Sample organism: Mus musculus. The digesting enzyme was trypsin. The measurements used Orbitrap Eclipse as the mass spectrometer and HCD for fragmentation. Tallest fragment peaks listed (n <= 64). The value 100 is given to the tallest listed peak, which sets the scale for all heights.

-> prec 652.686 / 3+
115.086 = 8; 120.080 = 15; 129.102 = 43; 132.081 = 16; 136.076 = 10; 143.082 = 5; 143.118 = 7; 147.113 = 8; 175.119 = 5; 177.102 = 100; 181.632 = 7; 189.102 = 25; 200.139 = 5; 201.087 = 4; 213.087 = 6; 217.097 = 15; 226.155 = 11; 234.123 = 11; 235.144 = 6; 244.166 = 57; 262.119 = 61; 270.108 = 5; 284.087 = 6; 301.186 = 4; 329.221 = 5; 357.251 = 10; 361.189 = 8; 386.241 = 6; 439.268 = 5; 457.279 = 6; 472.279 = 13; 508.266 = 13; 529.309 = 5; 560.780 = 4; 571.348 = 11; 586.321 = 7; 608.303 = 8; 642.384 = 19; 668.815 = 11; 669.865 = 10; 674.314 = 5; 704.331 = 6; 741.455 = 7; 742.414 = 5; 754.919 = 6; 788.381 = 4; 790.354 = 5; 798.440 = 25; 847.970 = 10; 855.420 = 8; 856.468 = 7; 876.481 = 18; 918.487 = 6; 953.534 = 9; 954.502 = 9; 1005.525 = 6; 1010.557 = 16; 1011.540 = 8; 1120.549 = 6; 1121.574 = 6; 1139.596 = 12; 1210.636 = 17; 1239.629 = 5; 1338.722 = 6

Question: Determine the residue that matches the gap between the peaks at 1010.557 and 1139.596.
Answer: The spacing comes out at 129.039. That corresponds to glutamate (E), residue mass 129.043.

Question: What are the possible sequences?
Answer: [+57.0215]-FGVSGIKAEGPDVAVDLPK
How sure: probable
Alternative assignments: none

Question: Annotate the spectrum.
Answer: 147.113 y1, 244.166 y2, 357.251 y3, 472.279 y4, 571.348 y5, 642.384 y6, 741.455 y7, 856.468 y8, 953.534 y9, 1010.557 y10, 1139.596 y11, 1210.636 y12, 1338.722 y13, 669.865 y13²⁺, 754.919 y15²⁺, 798.440 y16²⁺, 847.970 y17²⁺, 876.481 y18²⁺, 262.119 b2, 361.189 b3, 608.303 b12²⁺, 129.102 y1-H2O, 226.155 y2-H2O, 1121.574 y11-H2O, 177.102 a1, 234.123 a2, 200.139 internal KA, 201.087 internal AE, 213.087 internal PD, 270.108 internal GPD, 386.241 internal SGIK, 120.080 immonium F

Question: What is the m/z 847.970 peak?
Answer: The ion y17²⁺ accounts for m/z 847.970: the last 17 residues (VSGIKAEGPDVAVDLPK), charge 2+.